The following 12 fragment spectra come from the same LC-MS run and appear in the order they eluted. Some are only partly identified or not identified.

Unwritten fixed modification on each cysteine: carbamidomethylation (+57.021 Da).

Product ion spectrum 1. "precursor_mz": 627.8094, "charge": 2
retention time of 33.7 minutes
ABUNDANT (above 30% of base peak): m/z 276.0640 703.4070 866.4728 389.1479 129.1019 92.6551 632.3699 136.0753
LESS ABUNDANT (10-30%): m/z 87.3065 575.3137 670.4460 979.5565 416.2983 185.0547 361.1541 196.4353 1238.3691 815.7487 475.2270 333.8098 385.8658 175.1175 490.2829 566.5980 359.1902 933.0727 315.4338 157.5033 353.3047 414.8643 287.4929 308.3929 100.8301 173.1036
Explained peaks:
m/z 276.0640: b(2)
m/z 703.4070: y(6)
m/z 866.4728: y(7)
m/z 389.1479: b(3)
m/z 129.1019: y(1)-H2O
m/z 632.3699: y(5)
m/z 136.0753: Imm-Y
m/z 979.5565: y(8)
m/z 416.2983: y(3)
m/z 361.1541: a(3)
m/z 490.2829: y(8)(2+)
Top candidate: CDLYASELRK, 0.99

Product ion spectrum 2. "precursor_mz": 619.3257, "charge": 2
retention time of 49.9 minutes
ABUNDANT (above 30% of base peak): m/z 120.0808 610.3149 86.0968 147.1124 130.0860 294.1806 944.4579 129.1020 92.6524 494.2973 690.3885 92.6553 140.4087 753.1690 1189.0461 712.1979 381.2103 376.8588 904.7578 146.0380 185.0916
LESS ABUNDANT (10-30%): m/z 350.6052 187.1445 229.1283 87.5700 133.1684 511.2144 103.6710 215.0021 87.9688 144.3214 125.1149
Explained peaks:
m/z 120.0808: Imm-F
m/z 610.3149: prec-H2O(2+)
m/z 86.0968: Imm-L/I
m/z 147.1124: y(1)
m/z 130.0860: y(1)-NH3
m/z 294.1806: y(2)
m/z 944.4579: b(8)
m/z 129.1020: y(1)-H2O
m/z 494.2973: y(4)
m/z 381.2103: y(3)
Top candidate: ETLERDLSFK, 0.90

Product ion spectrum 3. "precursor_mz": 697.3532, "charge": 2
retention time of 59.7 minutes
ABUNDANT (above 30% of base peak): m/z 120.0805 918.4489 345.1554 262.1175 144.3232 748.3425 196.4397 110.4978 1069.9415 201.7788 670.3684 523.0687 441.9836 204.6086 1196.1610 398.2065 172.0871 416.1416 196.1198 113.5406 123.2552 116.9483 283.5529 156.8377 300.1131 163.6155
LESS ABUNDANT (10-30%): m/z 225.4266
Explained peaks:
m/z 120.0805: Imm-F
m/z 918.4489: y(9)
m/z 345.1554: b(3)-H2O
m/z 262.1175: b(2)
m/z 748.3425: y(7)
Top candidate: FNTLGIESAENAK, 0.90

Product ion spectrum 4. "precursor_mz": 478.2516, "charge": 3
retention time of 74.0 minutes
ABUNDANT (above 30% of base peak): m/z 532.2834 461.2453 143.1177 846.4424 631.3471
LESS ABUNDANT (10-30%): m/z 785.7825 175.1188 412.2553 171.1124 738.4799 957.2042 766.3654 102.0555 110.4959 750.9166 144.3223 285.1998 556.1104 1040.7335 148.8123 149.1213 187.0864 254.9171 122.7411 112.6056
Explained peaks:
m/z 532.2834: y(6)
m/z 461.2453: y(5)
m/z 143.1177: a(2)
m/z 846.4424: y(9)
m/z 631.3471: y(7)
m/z 175.1188: y(1)
m/z 171.1124: b(2)
Top candidate: GLTSDLSQVAGSAAR, 0.90

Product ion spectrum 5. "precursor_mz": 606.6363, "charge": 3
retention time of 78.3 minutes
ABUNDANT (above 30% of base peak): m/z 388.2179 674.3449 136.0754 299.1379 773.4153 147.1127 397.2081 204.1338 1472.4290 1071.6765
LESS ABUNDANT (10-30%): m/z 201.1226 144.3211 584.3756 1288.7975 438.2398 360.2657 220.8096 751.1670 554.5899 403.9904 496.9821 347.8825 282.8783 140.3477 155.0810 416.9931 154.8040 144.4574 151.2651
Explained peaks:
m/z 388.2179: y(4)
m/z 674.3449: y(7)
m/z 773.4153: y(8)
m/z 147.1127: y(1)
m/z 397.2081: b(4)-H2O
m/z 204.1338: y(2)
Top candidate: EALTLCEVEVTGQPSGK, 0.90

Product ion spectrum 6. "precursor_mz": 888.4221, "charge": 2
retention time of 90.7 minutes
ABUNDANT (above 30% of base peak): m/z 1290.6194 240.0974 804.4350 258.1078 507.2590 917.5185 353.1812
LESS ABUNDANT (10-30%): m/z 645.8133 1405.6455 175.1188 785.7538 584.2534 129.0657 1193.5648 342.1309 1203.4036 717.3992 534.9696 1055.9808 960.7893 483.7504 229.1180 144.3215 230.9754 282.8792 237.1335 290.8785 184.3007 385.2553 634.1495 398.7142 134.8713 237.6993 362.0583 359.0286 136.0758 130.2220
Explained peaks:
m/z 1290.6194: y(11)
m/z 240.0974: b(2)-H2O
m/z 258.1078: b(2)
m/z 507.2590: y(4)
m/z 353.1812: b(3)-H2O
m/z 645.8133: y(11)(2+)
m/z 1405.6455: y(12)
m/z 584.2534: int PDELE
m/z 1193.5648: y(10)
m/z 342.1309: int PDE
m/z 229.1180: int LD
Top candidate: EQLDPDELETVTMQK, 0.90

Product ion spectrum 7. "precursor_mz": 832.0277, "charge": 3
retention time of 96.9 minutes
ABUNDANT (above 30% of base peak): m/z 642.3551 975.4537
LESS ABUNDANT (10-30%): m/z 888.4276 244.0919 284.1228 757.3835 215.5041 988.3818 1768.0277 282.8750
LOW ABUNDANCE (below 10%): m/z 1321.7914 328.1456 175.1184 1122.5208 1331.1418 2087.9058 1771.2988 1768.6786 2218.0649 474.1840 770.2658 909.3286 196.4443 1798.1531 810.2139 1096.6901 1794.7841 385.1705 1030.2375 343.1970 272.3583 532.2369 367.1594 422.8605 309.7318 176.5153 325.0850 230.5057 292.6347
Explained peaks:
m/z 642.3551: y(5)
m/z 975.4537: y(8)
m/z 888.4276: y(7)
m/z 244.0919: b(2)
m/z 284.1228: int PAD
m/z 757.3835: y(6)
m/z 988.3818: b(9)
m/z 175.1184: y(1)
m/z 1122.5208: y(9)
m/z 474.1840: b(4)
m/z 385.1705: int PADT
m/z 532.2369: int PADTF
Top candidate: DQTENEEAAPADTFSMDPQLER, 0.90

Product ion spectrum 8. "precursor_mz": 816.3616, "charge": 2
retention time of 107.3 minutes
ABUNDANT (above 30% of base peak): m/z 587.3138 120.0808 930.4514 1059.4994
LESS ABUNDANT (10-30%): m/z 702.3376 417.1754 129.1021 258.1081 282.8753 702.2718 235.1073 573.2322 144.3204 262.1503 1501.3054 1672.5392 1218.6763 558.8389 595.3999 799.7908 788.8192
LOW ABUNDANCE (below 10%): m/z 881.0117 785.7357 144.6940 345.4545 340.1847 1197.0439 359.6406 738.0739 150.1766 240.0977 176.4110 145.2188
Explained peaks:
m/z 587.3138: y(5)
m/z 120.0808: Imm-F
m/z 930.4514: y(8)
m/z 1059.4994: y(9)
m/z 702.3376: y(6)
m/z 258.1081: int QE
m/z 702.2718: b(6)
m/z 573.2322: b(5)
m/z 262.1503: y(2)
m/z 240.0977: int QE-H2O
Top candidate: (pyro)-QADFQELDDPVESR, 0.90

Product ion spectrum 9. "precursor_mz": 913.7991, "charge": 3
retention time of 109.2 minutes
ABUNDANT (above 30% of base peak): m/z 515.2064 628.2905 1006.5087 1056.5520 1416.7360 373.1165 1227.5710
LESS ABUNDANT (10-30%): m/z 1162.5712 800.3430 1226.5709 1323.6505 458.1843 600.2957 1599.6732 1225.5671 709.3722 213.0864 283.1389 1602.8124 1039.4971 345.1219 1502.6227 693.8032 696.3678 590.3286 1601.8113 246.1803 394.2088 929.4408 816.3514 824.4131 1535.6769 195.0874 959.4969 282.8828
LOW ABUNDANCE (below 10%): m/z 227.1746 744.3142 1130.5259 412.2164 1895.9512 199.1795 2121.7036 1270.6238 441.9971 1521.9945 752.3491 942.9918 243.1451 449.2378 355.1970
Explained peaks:
m/z 515.2064: b(4)
m/z 628.2905: b(5)
m/z 1006.5087: y(8)
m/z 1056.5520: y(21)(2+)
m/z 1416.7360: y(12)
m/z 1323.6505: b(14)
m/z 458.1843: b(3)
m/z 600.2957: a(5)
m/z 283.1389: int PAN
m/z 1602.8124: y(15) iso1
m/z 1039.4971: b(10)
m/z 1601.8113: y(15)
m/z 246.1803: y(2)
m/z 824.4131: b(7)
m/z 195.0874: int HG
m/z 412.2164: int PVTGG
m/z 243.1451: int NK
m/z 355.1970: int KPE
Top candidate: (ac)-MFHGIPVTGGVGGAPANKPELYEEVK, 0.90

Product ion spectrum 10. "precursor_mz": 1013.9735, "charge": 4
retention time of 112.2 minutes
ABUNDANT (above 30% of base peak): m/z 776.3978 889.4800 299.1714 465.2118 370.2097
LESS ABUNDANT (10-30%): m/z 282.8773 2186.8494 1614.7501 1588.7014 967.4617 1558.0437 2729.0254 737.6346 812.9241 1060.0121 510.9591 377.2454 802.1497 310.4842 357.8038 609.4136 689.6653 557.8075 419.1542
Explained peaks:
m/z 776.3978: y(7)
m/z 889.4800: y(8)
m/z 299.1714: b(3)
m/z 465.2118: y(4)
m/z 370.2097: b(4)
Top candidate: ANIAPAPAQAPAHPTSTTPEFDDEFDDEEVLPTIGTCK, 0.60

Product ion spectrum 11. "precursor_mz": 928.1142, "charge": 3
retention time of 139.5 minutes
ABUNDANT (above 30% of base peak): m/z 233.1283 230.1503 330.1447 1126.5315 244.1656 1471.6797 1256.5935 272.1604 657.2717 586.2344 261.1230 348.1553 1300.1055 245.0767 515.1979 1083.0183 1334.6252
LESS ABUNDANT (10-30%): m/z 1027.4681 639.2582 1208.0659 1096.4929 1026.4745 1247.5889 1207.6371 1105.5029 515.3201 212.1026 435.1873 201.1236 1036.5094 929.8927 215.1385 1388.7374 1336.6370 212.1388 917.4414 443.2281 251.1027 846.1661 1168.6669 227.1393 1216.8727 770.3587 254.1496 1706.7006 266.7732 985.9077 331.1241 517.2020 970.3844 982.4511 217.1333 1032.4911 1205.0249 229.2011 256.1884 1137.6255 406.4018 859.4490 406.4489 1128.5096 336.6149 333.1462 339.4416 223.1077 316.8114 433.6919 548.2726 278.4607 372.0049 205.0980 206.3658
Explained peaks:
m/z 244.1656: y(2)
m/z 1471.6797: y(13)
m/z 272.1604: b(3)
m/z 1334.6252: y(12)
m/z 1247.5889: y(11)
m/z 515.3201: y(5)
m/z 227.1393: y(2)-NH3
m/z 254.1496: b(3)-H2O
m/z 982.4511: y(17)(2+)
m/z 859.4490: y(8)
Top candidate: ALSPYSLSSELYHSLCDNTEGLTKP, 0.90

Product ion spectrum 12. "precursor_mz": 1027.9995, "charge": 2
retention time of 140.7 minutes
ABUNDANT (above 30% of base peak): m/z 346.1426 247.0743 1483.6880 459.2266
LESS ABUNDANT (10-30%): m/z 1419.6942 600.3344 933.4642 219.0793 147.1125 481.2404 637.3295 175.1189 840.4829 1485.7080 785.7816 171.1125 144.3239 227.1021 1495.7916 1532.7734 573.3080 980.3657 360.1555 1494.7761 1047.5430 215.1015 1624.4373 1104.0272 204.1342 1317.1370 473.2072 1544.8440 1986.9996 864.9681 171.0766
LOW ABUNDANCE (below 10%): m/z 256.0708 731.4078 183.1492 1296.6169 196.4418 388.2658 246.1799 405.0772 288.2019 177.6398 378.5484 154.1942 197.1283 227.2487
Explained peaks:
m/z 346.1426: b(3)
m/z 247.0743: b(2)
m/z 1483.6880: y(14)
m/z 459.2266: b(4)
m/z 1419.6942: y(14)-CH4SO
m/z 219.0793: a(2)
m/z 147.1125: y(1)
m/z 481.2404: y(4)
m/z 637.3295: y(6)
m/z 1532.7734: y(15)-CH4SO
m/z 204.1342: y(2)
m/z 473.2072: int PEM(ox)V
Top candidate: DMVILPEM(ox)VGSMVGVYNGK, 0.60 or DMVILPEMVGSM(ox)VGVYNGK, 0.25
The fragments leave the site open.

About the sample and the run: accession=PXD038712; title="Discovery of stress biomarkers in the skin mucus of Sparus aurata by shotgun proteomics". Origin (species): Sparus aurata. Sample conditions: material: skin mucus; treatment: hypoxia. The digest was prepared with trypsin. MS used: Q Exactive.